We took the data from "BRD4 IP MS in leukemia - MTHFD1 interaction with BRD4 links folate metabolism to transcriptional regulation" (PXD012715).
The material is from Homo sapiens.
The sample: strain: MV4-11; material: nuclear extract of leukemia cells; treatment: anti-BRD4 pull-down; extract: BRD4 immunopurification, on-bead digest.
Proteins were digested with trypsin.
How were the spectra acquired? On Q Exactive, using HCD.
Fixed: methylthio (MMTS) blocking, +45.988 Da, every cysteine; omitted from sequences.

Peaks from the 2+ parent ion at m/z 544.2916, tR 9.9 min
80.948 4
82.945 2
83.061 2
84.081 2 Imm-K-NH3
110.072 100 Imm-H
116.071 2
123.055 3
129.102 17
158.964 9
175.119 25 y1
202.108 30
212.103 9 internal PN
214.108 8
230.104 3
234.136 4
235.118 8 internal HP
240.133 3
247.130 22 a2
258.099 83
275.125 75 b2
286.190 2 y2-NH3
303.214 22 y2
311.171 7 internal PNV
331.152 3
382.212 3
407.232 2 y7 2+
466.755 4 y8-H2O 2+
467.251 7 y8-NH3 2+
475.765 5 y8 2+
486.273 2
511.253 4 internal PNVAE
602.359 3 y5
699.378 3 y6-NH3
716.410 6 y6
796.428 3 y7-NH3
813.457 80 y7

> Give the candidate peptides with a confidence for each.
HHPNVAEKR
Chance of being right: 0.99

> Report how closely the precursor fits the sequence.
The m/z calculates to 544.2914, so the error is +0.3 ppm.

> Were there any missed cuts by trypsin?
1 missed: after K8.

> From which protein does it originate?
Lysyl endopeptidase (Q7M135, Lysobacter enzymogenes), residues 148 to 156 (other genes whose proteins hold it: 1).

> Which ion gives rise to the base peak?
Peak at m/z 110.072, assigned Imm-H: the immonium ion of histidine.